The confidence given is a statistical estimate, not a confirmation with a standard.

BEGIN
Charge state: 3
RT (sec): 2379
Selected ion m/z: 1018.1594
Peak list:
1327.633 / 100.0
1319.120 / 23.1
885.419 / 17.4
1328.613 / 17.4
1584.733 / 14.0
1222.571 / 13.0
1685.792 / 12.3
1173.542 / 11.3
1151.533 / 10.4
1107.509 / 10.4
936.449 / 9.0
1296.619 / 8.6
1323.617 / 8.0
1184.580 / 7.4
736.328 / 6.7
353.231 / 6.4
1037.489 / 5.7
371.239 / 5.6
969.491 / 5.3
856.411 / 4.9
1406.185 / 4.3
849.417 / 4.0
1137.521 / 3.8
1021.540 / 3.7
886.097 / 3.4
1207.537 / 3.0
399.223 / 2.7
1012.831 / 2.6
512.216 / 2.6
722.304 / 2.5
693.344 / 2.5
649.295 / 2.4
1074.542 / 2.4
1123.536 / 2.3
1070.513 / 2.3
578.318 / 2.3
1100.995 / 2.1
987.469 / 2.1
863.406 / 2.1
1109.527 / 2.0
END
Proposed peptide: ELGVPIVMHDYLTGGFTANTSLSHYC(+57.02)R(+14.02)
Match confidence: possible
Assigned peaks: 649.295 -> y4, 736.328 -> y5, 849.417 -> y6, 936.449 -> y7, 1037.489 -> y8, 1151.533 -> y9, 1222.571 -> y10, 1323.617 -> y11, 1584.733 -> y14, 1685.792 -> y15, 1107.509 -> y19++, 1327.633 -> y23++, 399.223 -> b4, 1319.120 -> y23-NH3++, 578.318 -> PIVMH internal, 693.344 -> PIVMHD internal

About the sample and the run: This one is from Arabidopsis thaliana. Sample conditions: strain: Col-0; time: 2.5 weeks growth; medium: soil, 16 hour photoperiod. The peptides result from digestion with trypsin. The instrument used was Q Exactive.